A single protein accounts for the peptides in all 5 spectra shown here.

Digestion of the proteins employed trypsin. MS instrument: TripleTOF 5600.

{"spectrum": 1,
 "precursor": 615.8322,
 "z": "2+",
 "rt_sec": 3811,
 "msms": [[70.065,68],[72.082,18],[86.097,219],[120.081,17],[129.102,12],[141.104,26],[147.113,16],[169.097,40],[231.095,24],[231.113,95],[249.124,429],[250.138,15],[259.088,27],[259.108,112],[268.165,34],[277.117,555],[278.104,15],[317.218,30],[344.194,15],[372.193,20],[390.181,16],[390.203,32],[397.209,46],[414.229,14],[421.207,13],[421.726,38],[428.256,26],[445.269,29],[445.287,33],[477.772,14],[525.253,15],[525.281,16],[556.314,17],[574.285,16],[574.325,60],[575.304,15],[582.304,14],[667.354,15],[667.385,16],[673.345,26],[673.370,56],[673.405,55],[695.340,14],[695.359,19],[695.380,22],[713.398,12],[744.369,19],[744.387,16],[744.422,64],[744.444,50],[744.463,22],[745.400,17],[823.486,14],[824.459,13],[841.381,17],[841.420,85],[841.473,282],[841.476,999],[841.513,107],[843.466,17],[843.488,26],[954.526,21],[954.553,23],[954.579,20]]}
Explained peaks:
y_8: 841.476
b_2: 277.117
a_2: 249.124
immonium L/I: 86.097
b_2-H2O: 259.108
immonium P: 70.065
y_7: 744.422
y_5: 574.325
int. PAVE: 397.209
int. PA: 169.097
int. PAV: 268.165
b_3: 390.203
y_3: 317.218
y_4: 445.269
y_4-NH3: 428.256
int. PA-CO: 141.104
y_9: 954.553
b_3-H2O: 372.193
immonium V: 72.082
y_5-H2O: 556.314
immonium F: 120.081
y_1: 147.113
y_9++: 477.772
y_8-H2O: 823.486
y_8-NH3: 824.459
y_1-H2O: 129.102
Putative IDs:
  EFIPAVEQGLK: 99%

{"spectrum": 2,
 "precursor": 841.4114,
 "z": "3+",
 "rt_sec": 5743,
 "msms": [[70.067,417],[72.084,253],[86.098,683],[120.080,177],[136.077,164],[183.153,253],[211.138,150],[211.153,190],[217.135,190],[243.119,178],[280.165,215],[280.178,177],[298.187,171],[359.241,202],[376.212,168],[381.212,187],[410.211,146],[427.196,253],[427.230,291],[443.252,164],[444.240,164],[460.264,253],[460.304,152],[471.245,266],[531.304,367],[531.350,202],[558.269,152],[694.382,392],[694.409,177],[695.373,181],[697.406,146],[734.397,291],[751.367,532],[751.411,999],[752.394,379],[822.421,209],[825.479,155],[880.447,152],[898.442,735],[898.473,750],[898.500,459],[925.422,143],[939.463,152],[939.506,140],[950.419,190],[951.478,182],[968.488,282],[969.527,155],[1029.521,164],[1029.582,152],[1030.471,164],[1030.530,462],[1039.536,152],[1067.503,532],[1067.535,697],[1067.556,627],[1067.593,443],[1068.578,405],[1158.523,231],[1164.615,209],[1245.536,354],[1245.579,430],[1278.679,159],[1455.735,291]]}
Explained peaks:
y_7: 751.411
y_8: 898.473
immonium L/I: 86.098
b_10: 1067.556
y_11: 1245.579
immonium P: 70.067
b_10 13C: 1068.578
y_6: 694.382
int. NAQL: 427.230
b_7: 734.397
y_13: 1455.735
b_9: 968.488
immonium V: 72.084
y_10: 1158.523
y_22+++: 822.421
b_11: 1164.615
y_3: 359.241
b_9-NH3: 951.478
y_6 13C: 695.373
immonium F: 120.080
y_7++: 376.212
immonium Y: 136.077
y_4-NH3: 443.252
y_9: 1029.521
y_8-H2O: 880.447
Putative IDs:
  GNAQLIHSFVPLSEMFGYATALR: 99%

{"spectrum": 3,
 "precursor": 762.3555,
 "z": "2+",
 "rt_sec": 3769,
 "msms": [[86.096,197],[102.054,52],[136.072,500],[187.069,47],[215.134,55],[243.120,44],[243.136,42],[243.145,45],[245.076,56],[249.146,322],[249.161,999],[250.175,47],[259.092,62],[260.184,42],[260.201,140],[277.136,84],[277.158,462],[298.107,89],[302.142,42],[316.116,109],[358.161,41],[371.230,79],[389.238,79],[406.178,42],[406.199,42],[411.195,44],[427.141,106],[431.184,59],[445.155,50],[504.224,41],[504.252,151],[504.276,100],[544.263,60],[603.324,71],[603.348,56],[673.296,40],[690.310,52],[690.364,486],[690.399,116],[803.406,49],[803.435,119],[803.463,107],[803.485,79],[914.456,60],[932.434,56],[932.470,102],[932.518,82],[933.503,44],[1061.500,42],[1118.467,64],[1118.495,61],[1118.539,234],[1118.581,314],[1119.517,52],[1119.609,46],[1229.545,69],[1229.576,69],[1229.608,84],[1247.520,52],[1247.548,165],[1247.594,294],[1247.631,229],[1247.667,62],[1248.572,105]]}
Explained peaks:
a_2: 249.161
a_1: 136.072
y_6: 690.364
b_2: 277.158
y_11: 1247.594
y_10: 1118.539
immonium L/I: 86.096
y_2: 260.201
int. EGE: 316.116
y_7: 803.463
y_8: 932.470
y_4: 504.276
int. EGE-H2O: 298.107
y_3-H2O: 371.230
y_3: 389.238
y_5: 603.324
y_11-H2O: 1229.576
int. EE: 259.092
y_8-H2O: 914.456
int. DE: 245.076
int. LE-CO: 215.134
immonium E: 102.054
int. EGEE: 445.155
int. EG: 187.069
y_9: 1061.500
int. LE: 243.136
b_3: 406.199
int. DEI: 358.161
Putative IDs:
  YLEGEEISVDEIK: 99%

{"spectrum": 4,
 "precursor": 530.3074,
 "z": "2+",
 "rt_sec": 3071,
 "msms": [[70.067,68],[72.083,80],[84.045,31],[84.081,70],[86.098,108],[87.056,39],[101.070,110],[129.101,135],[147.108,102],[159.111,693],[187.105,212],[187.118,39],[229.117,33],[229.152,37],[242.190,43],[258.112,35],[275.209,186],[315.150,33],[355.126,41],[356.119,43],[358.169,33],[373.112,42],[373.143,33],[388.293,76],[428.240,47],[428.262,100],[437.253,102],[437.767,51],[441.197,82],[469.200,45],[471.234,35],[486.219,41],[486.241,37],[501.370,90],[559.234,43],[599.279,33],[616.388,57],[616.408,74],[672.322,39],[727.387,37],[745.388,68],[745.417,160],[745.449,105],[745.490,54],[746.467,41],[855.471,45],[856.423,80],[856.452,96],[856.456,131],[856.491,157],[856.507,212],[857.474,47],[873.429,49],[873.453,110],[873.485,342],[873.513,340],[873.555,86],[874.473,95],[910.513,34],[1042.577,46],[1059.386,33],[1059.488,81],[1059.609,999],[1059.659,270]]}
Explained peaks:
prec: 1059.609
a_2: 159.111
y_7: 873.513
b_2: 187.105
y_2: 275.209
y_7-NH3: 856.491
y_1-H2O: 129.101
immonium Q: 101.070
immonium L/I: 86.098
y_6: 745.449
y_1: 147.108
y_7++: 437.253
y_4: 501.370
immonium V: 72.083
y_3: 388.293
y_5: 616.408
immonium K-NH3: 84.081
y_7-H2O++: 428.240
y_7-H2O: 855.471
b_5: 559.234
int. QEDI: 486.219
int. QED-H2O: 355.126
b_6: 672.322
int. QED: 373.143
immonium E-H2O: 84.045
Putative IDs:
  SVQEDIIKK: 99%

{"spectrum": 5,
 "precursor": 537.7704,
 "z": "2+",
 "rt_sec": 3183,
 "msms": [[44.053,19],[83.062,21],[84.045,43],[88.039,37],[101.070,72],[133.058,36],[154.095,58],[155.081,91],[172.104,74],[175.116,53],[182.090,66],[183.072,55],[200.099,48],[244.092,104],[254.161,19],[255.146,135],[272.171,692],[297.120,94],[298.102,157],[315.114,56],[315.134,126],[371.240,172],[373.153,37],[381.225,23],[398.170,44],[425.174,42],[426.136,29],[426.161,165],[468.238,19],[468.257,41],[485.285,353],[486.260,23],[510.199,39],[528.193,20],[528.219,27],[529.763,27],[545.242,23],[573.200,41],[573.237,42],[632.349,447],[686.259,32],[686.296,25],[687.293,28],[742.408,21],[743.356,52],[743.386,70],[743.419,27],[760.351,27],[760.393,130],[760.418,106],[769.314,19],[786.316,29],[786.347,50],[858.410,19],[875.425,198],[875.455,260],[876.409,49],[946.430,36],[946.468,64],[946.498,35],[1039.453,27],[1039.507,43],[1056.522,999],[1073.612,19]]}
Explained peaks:
y_2: 272.171
y_5: 632.349
y_4: 485.285
y_7: 875.425
y_3: 371.240
b_4-NH3: 426.161
b_3-NH3: 298.102
y_2-NH3: 255.146
b_3: 315.134
y_6: 760.418
int. DQ: 244.092
b_3-H2O: 297.120
a_2: 172.104
a_1: 101.070
y_6-NH3: 743.386
b_2-H2O: 182.090
y_8: 946.468
b_2-NH3: 183.072
y_1: 175.116
b_7-NH3: 786.347
b_2: 200.099
immonium Q-NH3: 84.045
b_5-NH3: 573.237
b_4-H2O: 425.174
y_4-NH3: 468.257
immonium D: 88.039
b_6-NH3: 687.293
b_6-H2O: 686.296
y_2-H2O: 254.161
y_7-NH3: 858.410
Putative IDs:
  QADQFNVPR: 99%

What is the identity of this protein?
Elongation factor G (fusA, A5VLK8, Limosilactobacillus reuteri).

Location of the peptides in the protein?
QADQFNVPR (124-132), YLEGEEISVDEIK (232-244), EFIPAVEQGLK (537-547), GNAQLIHSFVPLSEMFGYATALR (638-660), SVQEDIIKK (682-690).

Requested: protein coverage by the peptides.
9%, that is 65 of 695 residues.